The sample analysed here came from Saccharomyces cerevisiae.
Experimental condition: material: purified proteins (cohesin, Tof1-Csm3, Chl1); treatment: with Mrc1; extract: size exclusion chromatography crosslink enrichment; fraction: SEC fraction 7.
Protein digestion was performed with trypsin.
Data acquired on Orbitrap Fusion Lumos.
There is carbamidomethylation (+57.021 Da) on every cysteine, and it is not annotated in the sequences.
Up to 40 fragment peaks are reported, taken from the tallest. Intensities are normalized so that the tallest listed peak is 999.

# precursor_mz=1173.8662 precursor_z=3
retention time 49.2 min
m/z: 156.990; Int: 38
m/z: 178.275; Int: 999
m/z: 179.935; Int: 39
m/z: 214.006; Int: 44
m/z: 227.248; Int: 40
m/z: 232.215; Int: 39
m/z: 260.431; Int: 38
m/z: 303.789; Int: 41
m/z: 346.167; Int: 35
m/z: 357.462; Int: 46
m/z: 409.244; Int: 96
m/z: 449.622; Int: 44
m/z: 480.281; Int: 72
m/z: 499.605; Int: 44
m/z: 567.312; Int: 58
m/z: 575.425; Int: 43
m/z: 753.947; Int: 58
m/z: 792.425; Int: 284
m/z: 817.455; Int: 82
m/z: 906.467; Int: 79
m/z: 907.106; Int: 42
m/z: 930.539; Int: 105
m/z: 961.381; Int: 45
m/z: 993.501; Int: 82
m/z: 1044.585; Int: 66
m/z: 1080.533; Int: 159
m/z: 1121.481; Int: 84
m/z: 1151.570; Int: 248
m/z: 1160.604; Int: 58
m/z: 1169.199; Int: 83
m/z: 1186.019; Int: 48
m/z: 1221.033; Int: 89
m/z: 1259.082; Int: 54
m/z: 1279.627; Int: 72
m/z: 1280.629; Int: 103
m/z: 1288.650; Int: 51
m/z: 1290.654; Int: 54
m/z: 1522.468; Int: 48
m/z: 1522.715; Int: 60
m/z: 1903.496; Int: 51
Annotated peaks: {"409.244": "y3", "480.281": "y4", "567.312": "y5", "792.425": "y7", "906.467": "y8", "993.501": "y9", "1080.533": "y10", "1151.570": "y11", "1279.627": "y13", "1522.715": "y15", "817.455": "b7", "930.539": "b8", "1044.585": "b9", "1288.650": "b11", "1280.629": "y13 isotope"}
Likeliest peptide: DLIYRGVLNDENSDDYDNEGAASSNPQSAYVK 90%
Chemical formula: C148H223N41O59 | Precursor error: +1.6 ppm | Backbone bonds with an ion: 14 of 31 | From protein: Structural maintenance of chromosomes protein 1 (SMC1, P32908) | Species: Saccharomyces cerevisiae | Neutral mass: 3518.577 Da